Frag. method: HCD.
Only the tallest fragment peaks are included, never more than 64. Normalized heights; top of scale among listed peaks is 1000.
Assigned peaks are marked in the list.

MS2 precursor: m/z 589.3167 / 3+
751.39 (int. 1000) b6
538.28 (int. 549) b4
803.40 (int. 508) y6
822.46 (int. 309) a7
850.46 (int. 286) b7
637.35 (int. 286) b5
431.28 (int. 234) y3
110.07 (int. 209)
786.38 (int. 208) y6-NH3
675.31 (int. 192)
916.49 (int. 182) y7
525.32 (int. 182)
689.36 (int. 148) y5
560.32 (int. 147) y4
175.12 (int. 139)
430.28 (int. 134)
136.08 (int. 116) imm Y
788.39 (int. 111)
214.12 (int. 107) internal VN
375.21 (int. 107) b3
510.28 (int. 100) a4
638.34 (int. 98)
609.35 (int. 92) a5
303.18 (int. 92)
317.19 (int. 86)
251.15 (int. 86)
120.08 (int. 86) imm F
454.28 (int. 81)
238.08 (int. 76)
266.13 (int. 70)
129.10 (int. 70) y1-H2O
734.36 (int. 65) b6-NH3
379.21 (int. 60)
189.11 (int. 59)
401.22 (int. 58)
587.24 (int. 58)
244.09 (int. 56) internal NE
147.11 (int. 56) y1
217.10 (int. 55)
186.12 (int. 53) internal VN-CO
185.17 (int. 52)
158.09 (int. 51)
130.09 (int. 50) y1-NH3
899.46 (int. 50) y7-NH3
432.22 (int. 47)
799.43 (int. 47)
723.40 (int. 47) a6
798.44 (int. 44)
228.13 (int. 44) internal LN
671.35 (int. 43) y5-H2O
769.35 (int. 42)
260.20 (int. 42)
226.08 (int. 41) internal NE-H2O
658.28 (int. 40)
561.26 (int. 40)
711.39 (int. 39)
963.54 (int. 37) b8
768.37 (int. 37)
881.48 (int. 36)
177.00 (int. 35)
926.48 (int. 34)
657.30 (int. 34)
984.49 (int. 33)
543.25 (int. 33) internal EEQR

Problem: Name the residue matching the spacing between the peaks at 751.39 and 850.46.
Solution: The interval measures 99.07 and matches valine (V), residue mass 99.07.

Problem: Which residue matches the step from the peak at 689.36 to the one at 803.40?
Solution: Taking the difference yields 114.04, in agreement with asparagine (N), residue mass 114.04.

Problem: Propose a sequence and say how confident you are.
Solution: RAFYVNVLNEEQRK
ID confidence: confident, 99%

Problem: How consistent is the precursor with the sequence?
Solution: m/z (calc) = 589.3163; error = +0.7 ppm.

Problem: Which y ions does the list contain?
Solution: y1, y3, y4, y5, y6 and y7.

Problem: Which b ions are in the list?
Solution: b3, b4, b5, b6, b7 and b8.

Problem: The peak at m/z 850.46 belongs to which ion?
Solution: Assignment for m/z 850.46: b7, i.e. the first 7 residues (RAFYVNV), charge 1+.